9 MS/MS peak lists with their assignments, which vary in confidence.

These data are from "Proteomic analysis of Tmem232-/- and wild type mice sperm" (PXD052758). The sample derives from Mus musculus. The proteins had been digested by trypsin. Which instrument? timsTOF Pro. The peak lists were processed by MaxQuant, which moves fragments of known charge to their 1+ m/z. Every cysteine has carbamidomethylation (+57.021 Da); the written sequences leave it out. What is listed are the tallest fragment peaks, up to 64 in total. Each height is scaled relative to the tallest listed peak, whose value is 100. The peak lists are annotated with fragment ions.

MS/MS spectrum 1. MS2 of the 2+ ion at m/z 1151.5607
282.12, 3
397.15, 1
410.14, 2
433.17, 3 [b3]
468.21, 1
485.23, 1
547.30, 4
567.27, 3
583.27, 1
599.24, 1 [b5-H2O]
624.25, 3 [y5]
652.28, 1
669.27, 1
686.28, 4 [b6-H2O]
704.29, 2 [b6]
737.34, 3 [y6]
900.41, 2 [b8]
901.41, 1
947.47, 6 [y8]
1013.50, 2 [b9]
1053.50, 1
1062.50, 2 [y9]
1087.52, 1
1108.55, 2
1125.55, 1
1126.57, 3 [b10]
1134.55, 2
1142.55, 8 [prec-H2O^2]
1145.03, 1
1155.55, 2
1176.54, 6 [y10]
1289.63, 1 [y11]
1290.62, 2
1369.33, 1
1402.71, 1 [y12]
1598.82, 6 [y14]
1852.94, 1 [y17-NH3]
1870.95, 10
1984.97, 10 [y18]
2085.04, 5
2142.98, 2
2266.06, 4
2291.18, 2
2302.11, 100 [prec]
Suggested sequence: W[+31.9898]VDPSSPVLLNDPILCDMAK
ID confidence: 0.85
Alternative assignments: another sequence or form [0.15]

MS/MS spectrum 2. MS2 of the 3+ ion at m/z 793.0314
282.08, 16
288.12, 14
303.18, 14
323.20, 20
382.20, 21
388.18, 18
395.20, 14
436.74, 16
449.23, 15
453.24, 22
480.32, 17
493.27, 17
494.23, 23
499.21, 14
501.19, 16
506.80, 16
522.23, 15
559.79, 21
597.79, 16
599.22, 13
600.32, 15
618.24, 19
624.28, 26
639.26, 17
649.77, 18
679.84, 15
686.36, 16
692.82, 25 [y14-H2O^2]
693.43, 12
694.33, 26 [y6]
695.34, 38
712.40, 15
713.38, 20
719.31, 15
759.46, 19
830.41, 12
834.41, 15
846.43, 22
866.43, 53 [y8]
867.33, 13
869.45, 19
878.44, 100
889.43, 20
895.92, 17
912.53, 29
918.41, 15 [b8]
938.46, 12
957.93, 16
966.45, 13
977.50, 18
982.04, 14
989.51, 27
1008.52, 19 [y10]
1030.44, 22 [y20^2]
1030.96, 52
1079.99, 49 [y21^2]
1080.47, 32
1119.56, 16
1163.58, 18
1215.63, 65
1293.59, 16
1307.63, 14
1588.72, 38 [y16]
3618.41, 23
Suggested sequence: AFVEVNEEGTEAAAATAGMMTVR plus a sodium ion in place of a proton (+21.982 Da), site not determined
ID confidence: 0.40
Alternative assignments: another sequence or form [0.60]

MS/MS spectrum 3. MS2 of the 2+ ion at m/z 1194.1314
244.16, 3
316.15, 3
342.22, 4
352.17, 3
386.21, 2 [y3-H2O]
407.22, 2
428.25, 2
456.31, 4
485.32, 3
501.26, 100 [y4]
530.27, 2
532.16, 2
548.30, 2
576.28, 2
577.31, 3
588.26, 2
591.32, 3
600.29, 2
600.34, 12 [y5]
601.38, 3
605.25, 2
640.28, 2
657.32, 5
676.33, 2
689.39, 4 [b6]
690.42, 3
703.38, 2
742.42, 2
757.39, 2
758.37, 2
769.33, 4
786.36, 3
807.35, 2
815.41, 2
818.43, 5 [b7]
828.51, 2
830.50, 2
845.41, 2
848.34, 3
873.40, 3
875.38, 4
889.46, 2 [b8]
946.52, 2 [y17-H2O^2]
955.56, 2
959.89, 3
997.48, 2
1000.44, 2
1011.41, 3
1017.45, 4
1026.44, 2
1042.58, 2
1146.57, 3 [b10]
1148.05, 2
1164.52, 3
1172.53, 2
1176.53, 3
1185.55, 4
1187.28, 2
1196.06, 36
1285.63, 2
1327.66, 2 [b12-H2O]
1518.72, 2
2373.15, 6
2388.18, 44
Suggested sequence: FLSEVLEAQEAQSQLLVPEQK via the M+1 peak
ID confidence: 0.30
Alternative assignments: FLSEVLEAQEAQSQ[+0.9840]LLVPEQK [0.20]; another sequence or form [0.50]
The 1 Da shift has two readings: isotope or deamidation.

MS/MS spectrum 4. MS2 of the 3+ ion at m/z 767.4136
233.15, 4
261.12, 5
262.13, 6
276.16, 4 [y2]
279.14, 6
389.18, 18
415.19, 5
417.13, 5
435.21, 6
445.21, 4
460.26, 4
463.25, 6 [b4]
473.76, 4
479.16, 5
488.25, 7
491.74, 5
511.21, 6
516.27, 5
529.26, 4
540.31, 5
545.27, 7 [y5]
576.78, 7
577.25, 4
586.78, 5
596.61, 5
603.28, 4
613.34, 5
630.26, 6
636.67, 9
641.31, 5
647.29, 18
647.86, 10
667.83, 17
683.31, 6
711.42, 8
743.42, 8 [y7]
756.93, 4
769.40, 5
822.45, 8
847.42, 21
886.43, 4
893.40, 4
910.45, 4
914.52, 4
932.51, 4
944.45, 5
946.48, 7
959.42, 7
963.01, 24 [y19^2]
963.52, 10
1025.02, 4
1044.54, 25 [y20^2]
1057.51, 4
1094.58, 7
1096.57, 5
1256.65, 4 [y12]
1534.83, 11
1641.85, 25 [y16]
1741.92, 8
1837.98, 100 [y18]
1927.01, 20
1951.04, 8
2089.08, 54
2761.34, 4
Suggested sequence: IVYSPVAGTRPSESIVVPGN[+0.9840]TR
ID confidence: 0.85
Alternative assignments: another sequence or form [0.15]

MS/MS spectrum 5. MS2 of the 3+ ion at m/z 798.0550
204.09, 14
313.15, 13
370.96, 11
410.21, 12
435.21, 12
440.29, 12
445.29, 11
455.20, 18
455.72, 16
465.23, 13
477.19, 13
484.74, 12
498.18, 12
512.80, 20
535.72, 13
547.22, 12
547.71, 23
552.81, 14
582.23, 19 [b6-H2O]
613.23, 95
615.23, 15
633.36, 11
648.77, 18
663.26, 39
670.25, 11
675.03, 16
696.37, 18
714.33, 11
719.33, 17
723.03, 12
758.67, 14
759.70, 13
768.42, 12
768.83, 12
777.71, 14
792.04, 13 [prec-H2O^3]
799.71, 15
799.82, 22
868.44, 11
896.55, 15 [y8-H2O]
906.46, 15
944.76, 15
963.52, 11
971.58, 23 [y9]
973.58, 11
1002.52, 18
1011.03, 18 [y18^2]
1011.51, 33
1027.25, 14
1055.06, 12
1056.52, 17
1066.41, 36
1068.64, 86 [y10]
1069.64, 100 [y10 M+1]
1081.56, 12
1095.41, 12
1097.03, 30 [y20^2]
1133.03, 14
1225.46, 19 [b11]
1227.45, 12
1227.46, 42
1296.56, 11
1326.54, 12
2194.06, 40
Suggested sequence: AQGDPMEEVVMVPGVQNSLLLK with a calcium ion in place of two protons (+37.947 Da); the site is not settled
ID confidence: 0.40
Alternative assignments: another sequence or form [0.60]

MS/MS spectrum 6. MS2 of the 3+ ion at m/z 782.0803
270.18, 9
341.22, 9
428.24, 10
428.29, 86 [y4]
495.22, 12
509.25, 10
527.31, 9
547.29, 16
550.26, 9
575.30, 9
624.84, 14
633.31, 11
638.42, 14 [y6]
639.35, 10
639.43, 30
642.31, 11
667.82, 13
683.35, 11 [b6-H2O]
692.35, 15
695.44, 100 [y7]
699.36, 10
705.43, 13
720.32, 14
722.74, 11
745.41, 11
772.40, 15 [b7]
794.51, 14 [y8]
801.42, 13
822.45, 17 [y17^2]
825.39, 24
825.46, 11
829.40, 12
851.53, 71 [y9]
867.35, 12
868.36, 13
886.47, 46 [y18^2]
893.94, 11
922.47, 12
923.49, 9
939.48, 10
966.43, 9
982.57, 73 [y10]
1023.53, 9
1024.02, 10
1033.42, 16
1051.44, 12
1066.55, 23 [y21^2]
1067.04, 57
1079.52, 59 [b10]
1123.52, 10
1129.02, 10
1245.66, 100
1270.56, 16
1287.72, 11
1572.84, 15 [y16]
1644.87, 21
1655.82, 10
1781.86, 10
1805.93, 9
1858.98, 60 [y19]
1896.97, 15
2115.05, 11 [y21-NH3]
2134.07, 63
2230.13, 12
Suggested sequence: IVSWSQAGVEPSVMGVGPIPAIK and a sodium ion in place of a proton (+21.982 Da), position not fixed by the fragments
ID confidence: 0.90

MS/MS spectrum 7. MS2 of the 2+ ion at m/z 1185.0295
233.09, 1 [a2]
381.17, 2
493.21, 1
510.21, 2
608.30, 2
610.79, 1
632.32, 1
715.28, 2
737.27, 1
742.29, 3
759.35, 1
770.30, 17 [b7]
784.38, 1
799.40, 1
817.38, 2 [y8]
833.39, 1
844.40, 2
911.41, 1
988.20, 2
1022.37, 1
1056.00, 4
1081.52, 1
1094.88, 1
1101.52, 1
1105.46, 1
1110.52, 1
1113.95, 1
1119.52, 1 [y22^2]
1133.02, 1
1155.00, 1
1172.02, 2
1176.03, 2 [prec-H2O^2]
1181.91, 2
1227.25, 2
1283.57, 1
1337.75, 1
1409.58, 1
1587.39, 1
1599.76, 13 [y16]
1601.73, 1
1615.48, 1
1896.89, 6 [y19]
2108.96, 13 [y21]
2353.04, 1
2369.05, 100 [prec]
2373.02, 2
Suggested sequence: MEPDPAEPPSTTVEAAN[+0.9840]GAEQAR
ID confidence: 0.45
Alternative assignments: another sequence or form [0.55]

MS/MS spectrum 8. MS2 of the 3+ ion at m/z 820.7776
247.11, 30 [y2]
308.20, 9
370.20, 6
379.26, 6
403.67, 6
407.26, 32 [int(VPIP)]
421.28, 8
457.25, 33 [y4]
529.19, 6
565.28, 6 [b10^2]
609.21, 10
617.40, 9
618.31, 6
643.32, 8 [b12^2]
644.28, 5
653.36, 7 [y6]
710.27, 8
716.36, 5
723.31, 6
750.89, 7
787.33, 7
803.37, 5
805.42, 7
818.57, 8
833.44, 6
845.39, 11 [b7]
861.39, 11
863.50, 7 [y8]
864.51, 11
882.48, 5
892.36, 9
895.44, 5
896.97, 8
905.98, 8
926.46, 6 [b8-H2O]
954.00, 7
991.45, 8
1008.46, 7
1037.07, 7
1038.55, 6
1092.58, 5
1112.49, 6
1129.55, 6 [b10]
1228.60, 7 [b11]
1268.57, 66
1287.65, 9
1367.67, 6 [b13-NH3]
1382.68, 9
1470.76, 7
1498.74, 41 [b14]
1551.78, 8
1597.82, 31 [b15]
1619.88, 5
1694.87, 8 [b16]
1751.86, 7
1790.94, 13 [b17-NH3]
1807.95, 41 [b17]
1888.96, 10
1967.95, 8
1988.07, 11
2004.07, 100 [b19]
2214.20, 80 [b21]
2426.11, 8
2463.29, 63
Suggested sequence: KYAHMVDVGQVGVNVPIPVPLPM
ID confidence: 0.90

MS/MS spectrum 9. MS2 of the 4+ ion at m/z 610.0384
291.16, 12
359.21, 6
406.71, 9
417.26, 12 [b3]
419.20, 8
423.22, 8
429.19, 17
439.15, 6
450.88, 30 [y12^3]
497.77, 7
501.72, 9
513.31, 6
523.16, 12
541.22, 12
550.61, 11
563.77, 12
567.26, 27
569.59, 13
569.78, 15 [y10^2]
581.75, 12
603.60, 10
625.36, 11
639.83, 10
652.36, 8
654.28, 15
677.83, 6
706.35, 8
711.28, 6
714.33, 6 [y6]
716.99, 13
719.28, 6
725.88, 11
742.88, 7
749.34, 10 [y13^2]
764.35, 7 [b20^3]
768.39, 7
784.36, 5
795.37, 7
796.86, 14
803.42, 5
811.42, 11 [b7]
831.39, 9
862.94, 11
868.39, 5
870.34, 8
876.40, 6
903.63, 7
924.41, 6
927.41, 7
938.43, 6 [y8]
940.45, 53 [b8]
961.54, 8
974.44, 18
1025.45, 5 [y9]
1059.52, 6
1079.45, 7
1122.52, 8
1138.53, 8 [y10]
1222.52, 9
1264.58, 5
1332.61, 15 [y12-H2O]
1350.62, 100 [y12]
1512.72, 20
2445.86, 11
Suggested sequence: LRFPAED[-18.0106]EFPDLSSHNNHMAK
ID confidence: 0.20
Alternative assignments: LRFPAE[-18.0106]DEFPDLSSHNNHMAK [0.10]; LRFPAEDE[-18.0106]FPDLSSHNNHMAK [0.10]; another sequence or form [0.60]
Too few site-determining ions to place the modification firmly.